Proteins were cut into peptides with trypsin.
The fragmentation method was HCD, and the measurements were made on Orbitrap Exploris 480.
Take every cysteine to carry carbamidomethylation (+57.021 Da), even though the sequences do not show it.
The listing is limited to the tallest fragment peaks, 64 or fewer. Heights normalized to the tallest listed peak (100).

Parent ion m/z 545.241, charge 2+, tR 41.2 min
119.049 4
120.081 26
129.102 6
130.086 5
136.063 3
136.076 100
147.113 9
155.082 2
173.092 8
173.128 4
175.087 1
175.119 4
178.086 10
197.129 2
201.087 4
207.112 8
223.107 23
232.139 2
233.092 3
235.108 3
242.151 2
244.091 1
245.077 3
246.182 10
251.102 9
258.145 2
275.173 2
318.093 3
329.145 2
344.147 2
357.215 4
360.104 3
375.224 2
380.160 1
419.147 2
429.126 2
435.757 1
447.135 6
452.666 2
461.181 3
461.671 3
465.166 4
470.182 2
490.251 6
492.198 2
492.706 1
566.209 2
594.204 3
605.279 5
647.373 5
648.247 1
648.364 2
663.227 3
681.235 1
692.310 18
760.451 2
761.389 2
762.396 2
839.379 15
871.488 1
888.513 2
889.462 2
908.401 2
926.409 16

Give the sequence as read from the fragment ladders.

Neutral mass 1088.467 Da (precursor m/z 545.241, 2+).

y series, read from the C-terminus, beginning at water plus a proton (19.018):
y1 147.113: +128.095 = K
y2 246.182: +99.069 = V
y3 375.224: +129.042 = E
y4 490.251: +115.027 = D
y5 605.279: +115.028 = D
y6 692.310: +87.031 = S
y7 839.379: +147.069 = F
y8 926.409: +87.030 = S
Subtracting the last y ion from MH+: 163.07 = Y

We match the spectrum to YSFSDDEVK, calculated mass 1088.466 Da.

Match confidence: 0.99
Assignments: 120.081 is imm(F), 129.102 is y1-H2O, 130.086 is y1-NH3, 136.076 is imm(Y), 147.113 is y1, 207.112 is SF-CO internal, 223.107 is a2, 233.092 is b2-H2O, 235.108 is SF internal, 245.077 is DE internal, 246.182 is y2, 251.102 is b2, 318.093 is SDD internal, 344.147 is DEV internal, 357.215 is y3-H2O, 360.104 is DDE internal, 375.224 is y3, 380.160 is b3-H2O, 447.135 is SDDE internal, 490.251 is y4, 605.279 is y5, 692.310 is y6, 839.379 is y7, 908.401 is y8-H2O, 926.409 is y8